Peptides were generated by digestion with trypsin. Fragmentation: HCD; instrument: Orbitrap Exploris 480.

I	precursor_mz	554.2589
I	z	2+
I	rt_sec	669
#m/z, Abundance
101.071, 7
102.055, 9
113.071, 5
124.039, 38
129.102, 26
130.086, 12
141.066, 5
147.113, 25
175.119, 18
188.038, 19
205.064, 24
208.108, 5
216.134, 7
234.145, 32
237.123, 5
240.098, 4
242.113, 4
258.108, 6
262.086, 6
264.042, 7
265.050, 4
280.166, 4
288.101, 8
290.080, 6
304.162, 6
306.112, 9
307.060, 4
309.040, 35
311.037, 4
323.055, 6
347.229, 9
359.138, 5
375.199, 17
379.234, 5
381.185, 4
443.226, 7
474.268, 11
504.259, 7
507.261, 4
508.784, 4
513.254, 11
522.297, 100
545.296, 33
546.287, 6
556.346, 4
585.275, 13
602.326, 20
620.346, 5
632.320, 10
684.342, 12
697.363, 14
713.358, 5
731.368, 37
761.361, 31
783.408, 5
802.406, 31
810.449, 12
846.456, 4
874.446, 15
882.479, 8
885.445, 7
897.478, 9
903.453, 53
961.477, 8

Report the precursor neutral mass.
Applying (m/z − 1.00728) × 2 yields 1106.503 Da.

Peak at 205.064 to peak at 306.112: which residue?
The spacing of 101.048 matches threonine (T), whose residue mass is 101.048.

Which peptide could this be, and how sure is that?
  GM[+15.9949]TAEQVAER [near certain]

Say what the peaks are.
101.071: Q immonium | 102.055: E immonium | 141.066: b(2)-CH4SO | 175.119: y(1) | 205.064: b(2) | 242.113: b(3)-CH4SO | 288.101: b(3)-H2O | 304.162: y(2) | 306.112: b(3) | 359.138: b(4)-H2O | 375.199: y(3) | 443.226: y(8)-H2O(2+) | 474.268: y(4) | 602.326: y(5) | 713.358: y(6)-H2O | 731.368: y(6) | 802.406: y(7) | 885.445: y(8)-H2O | 903.453: y(8)